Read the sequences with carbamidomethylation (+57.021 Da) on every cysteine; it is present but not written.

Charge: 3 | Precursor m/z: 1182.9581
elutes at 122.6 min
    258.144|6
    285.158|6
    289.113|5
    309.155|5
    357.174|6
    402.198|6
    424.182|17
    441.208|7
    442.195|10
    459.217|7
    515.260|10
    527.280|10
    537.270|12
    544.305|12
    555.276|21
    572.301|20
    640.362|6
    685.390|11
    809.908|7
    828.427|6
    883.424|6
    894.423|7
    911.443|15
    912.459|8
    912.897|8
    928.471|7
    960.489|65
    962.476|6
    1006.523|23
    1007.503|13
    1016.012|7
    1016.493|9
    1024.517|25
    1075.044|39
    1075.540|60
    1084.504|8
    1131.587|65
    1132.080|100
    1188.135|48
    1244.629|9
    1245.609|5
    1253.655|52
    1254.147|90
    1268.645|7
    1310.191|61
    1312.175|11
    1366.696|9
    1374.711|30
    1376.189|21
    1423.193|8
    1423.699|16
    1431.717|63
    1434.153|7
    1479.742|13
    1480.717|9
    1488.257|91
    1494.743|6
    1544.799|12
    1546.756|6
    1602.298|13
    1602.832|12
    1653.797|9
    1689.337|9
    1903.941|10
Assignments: y4 = 515.26, y14++ = 809.91, y17++ = 960.49, y18++ = 1024.52, y19++ = 1075.04, y20++ = 1131.59, y21++ = 1188.14, y22++ = 1253.66, y23++ = 1310.19, y24++ = 1374.71, y25++ = 1431.72, y26++ = 1488.26, y27++ = 1544.80, b3 = 258.14, b5 = 459.22, b6 = 572.30, b7 = 685.39, b9 = 928.47, y18-NH3++ = 1016.01, y22-H2O++ = 1244.63, y25-NH3++ = 1423.19, y26-NH3++ = 1479.74, b5-H2O = 441.21, b5-NH3 = 442.20, b6-NH3 = 555.28, b9-NH3 = 911.44, b12-NH3 = 1268.65, a6 = 544.31, int(SSN) = 289.11, int(LNE) = 357.17, int(LSSN) = 402.20, y19++ 13C = 1075.54, y20++ 13C = 1132.08, y22++ 13C = 1254.15, y25-NH3++ 13C = 1423.70
Assignment: GLSSNILNELMILTQPGFLQQYSGSALRPNER (prob. 90%)
Modified residues: none | Error: +6.3 ppm | Source protein: Protein-arginine kinase (mcsB, A0ABM5M3K4) | Species: Bacillus atrophaeus | Measured neutral mass: 3545.852 Da

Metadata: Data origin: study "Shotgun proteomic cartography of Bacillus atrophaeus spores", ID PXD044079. Taxonomy: Bacillus atrophaeus ATCC 9372. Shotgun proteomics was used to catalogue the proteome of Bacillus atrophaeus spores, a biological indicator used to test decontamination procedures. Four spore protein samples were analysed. The sample: strain: ATCC 9372; material: spores; extract: SDS-PAGE single band, trypsin digest. The proteins were cleaved with trypsin. Source instrument: Q Exactive HF.